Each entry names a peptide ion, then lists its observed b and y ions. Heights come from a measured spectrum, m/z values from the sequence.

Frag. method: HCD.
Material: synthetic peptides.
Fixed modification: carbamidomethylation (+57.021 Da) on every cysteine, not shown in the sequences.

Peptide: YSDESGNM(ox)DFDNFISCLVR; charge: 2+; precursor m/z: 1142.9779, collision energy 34
175.12[999] [y1],
387.27[328] [y3],
274.19[309] [y2],
366.13[230] [b3],
251.10[205] [b2],
495.17[85] [b4],
582.20[84] [b5],
753.27[71] [b7]

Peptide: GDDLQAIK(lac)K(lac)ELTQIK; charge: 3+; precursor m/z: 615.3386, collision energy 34
288.08[999] [b3],
931.55[944] [y7],
147.11[817] [y1],
731.43[765] [y6],
602.39[708] [y5],
1131.66[589] [y8],
489.30[556] [y4],
566.33[422] [y8^2],
173.06[376] [b2],
260.20[322] [y2],
600.26[251] [b6],
401.17[241] [b4],
388.26[228] [y3]

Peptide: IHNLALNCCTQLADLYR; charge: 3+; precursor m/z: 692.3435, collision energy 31
637.33[999] [y5],
175.12[925] [y1],
750.41[797] [y6],
549.31[601] [b5],
251.15[562] [b2],
662.40[502] [b6],
566.29[447] [y4],
451.27[376] [y3],
878.47[350] [y7],
478.28[313] [b4],
979.52[309] [y8],
338.18[285] [y2],
1139.55[273] [y9],
365.19[272] [b3],
599.28[212] [b10^2],
776.44[208] [b7],
468.74[138] [b8^2],
936.47[136] [b8],
1299.58[82] [y10],
912.94[74] [y15^2],
388.72[71] [b7^2],
570.28[60] [y9^2],
707.32[39] [y11^2],
1197.55[36] [b10],
1526.71[15] [y12],
1325.61[9] [b11]

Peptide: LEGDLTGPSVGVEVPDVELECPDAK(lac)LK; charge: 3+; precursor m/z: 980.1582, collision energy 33
743.43[999] [y6],
531.35[425] [y4],
1254.62[277] [b13],
1353.69[248] [b14],
243.13[219] [b2],
147.11[208] [y1],
460.31[203] [y3],
1026.51[175] [b11],
1125.58[150] [b12],
260.20[149] [y2],
415.18[142] [b4],
629.31[104] [b6],
646.38[81] [y5],
870.42[76] [b9],
528.27[70] [b5]

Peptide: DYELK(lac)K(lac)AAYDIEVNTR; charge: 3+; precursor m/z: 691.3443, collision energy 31
618.32[999] [y5],
731.40[694] [y6],
489.28[669] [y4],
279.10[596] [b2],
846.43[481] [y7],
1009.49[332] [y8],
390.21[314] [y3],
408.14[306] [b3],
721.34[277] [b5],
175.12[264] [y1],
1063.53[250] [b8],
921.46[208] [b6],
1080.53[206] [y9],
521.22[204] [b4],
776.40[150] [y12^2],
461.23[84] [b6^2],
1151.57[80] [y10],
366.21[79] [y6^2],
992.49[66] [b7],
496.75[52] [b7^2],
676.35[42] [y11^2],
1351.69[36] [y11],
1454.70[12] [b11],
245.14[9] [y4^2]

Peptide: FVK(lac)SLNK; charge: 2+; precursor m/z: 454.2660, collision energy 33
661.39[999] [y5],
461.27[451] [y4],
261.16[360] [y2],
760.46[263] [y6],
147.11[197] [y1],
374.24[153] [y3],
247.14[102] [b2],
447.26[80] [b3],
380.73[50] [y6^2],
534.29[33] [b4],
331.20[29] [y5^2],
647.38[22] [b5]

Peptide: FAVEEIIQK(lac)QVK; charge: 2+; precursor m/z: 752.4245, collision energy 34
219.11[999] [b2],
815.50[708] [y6],
147.11[617] [y1],
928.58[577] [y7],
1186.67[562] [y9],
1057.63[562] [y8],
702.41[442] [y5],
574.36[380] [y4],
318.18[233] [b3],
689.35[181] [b6],
576.27[162] [b5],
1285.74[160] [y10],
374.24[135] [y3],
246.18[88] [y2]

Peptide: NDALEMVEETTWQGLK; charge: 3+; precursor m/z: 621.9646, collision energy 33
301.11[999] [b3],
631.36[861] [y5],
833.45[844] [y7],
732.40[812] [y6],
230.08[804] [b2],
317.22[672] [y3],
1091.54[623] [y9],
543.24[606] [b5],
962.49[575] [y8],
414.20[534] [b4],
445.28[477] [y4],
147.11[425] [y1],
674.28[218] [b6],
1190.61[155] [y10],
260.20[143] [y2],
773.35[131] [b7]

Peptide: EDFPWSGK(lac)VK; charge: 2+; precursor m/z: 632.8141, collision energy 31
873.48[999] [y7],
245.08[894] [b2],
437.25[759] [y7^2],
590.35[532] [y5],
776.43[470] [y6],
503.32[213] [y4],
147.11[202] [y1],
510.78[200] [y8^2],
246.18[101] [y2],
446.30[70] [y3],
388.72[34] [y6^2],
392.15[31] [b3],
1020.55[20] [y8],
489.20[16] [b4],
819.33[4] [b7]